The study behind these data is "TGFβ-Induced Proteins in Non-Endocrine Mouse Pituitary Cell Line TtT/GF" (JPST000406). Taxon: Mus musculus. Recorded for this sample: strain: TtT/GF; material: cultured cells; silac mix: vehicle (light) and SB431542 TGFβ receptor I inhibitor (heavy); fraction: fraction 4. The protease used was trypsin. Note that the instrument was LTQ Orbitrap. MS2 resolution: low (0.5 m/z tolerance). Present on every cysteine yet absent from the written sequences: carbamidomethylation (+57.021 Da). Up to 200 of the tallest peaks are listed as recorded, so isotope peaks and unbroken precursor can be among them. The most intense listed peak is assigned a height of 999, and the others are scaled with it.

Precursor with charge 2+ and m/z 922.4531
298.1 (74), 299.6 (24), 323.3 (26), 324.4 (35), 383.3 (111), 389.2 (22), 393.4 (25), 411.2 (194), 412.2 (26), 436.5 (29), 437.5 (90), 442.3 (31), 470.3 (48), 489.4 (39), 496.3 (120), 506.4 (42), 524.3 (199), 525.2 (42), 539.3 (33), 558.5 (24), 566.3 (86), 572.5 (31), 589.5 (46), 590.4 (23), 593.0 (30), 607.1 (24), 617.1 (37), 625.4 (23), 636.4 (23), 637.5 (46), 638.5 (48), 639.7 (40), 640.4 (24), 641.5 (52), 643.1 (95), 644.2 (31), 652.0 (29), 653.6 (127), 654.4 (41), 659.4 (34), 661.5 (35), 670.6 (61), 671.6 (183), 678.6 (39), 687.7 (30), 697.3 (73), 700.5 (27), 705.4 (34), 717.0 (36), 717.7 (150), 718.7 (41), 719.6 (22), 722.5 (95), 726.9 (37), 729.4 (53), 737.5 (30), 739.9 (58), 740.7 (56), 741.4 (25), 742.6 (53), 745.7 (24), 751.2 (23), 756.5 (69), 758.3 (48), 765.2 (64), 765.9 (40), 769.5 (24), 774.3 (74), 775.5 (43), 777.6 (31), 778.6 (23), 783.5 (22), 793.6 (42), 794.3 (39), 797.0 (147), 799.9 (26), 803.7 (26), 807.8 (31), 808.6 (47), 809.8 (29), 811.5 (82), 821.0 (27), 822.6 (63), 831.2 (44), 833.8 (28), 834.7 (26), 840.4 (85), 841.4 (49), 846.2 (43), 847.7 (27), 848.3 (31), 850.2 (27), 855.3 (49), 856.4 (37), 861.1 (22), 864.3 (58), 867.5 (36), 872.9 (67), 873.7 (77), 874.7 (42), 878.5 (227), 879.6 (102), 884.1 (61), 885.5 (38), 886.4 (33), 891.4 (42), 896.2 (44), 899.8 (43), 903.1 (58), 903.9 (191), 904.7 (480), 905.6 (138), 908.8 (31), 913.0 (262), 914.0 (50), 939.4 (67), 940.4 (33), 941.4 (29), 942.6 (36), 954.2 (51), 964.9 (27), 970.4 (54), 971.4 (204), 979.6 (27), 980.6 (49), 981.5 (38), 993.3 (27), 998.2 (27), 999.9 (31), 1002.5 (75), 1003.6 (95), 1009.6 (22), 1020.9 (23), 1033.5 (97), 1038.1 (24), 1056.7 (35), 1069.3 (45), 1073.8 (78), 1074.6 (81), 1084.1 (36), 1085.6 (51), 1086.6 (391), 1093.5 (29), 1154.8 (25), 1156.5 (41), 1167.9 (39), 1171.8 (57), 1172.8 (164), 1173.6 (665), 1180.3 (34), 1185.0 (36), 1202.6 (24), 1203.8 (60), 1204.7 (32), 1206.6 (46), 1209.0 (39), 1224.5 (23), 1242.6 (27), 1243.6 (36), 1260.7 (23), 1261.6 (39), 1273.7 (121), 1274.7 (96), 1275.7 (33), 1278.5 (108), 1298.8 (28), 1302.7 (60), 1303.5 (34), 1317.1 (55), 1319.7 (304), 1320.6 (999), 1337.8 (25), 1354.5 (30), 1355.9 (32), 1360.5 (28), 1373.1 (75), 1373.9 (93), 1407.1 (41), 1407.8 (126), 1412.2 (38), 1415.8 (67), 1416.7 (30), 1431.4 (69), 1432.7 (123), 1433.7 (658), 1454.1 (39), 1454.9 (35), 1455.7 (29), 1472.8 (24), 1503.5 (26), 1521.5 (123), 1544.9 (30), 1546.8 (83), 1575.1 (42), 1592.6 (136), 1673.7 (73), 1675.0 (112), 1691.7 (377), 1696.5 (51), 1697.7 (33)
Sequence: SPLIIFSDCNMENAVK[Label:13C(6)]
Reliability: secure, 99%
Mods: a heavy SILAC label on K16
Calculated monoisotopic mass: 1842.8951 Da
Error: -1.9 ppm
Matched intensity: 38%
Bonds covered: 13 of 15
Protein's organism: Mus musculus
Neutral mass: 1842.892 Da
Order taken from the database: S1-L3
Fragment matches: 298.1 b3 | 323.3 y3 | 383.3 a4 | 411.2 b4 | 412.2 b4 iso1 | 437.5 y4 | 496.3 a5 | 524.3 b5 | 525.2 b5 iso1 | 566.3 y5 | 653.6 b6-18 | 654.4 b6-18 iso1 | 671.6 b6 | 697.3 y6 | 717.7 y12(2+) | 811.5 y7 | 971.4 y8 | 1033.5 b9 | 1086.6 y9 | 1173.6 y10 | 1278.5 b11 | 1320.6 y11 | 1407.8 b12 | 1433.7 y12 | 1521.5 b13 | 1546.8 y13 | 1592.6 b14 | 1691.7 b15